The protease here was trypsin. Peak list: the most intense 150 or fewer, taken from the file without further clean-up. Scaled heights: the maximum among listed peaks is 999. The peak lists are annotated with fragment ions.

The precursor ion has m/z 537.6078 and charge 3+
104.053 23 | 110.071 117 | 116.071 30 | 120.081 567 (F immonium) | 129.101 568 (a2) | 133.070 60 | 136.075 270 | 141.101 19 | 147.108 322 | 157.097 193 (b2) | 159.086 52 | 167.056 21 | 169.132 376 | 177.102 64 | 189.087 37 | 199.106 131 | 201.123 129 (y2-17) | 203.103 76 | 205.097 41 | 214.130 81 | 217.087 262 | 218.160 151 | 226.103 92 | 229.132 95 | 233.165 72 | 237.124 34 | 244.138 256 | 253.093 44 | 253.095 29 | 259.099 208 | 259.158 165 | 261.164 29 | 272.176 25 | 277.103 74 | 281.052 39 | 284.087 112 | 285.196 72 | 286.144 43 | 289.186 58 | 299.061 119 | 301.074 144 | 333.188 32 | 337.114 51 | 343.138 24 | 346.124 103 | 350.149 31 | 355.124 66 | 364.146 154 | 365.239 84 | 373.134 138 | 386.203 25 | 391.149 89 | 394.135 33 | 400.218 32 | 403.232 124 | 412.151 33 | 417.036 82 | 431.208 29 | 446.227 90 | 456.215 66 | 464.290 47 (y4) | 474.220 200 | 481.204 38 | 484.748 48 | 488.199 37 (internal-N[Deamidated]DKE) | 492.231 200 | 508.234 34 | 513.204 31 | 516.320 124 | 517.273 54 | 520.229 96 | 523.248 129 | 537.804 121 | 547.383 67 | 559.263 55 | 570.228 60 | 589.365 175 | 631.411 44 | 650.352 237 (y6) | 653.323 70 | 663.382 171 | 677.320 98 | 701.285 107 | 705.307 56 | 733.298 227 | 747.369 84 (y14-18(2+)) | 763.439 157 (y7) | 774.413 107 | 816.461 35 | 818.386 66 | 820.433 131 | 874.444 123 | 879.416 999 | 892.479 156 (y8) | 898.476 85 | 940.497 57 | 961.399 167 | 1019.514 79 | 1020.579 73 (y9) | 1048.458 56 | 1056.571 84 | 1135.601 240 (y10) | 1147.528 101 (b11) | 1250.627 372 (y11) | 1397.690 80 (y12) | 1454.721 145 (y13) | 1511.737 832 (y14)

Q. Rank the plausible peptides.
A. VGGFN[Deamidated]DKEIGEVFAK
Confidence: confident, 98%
Alternatives: none found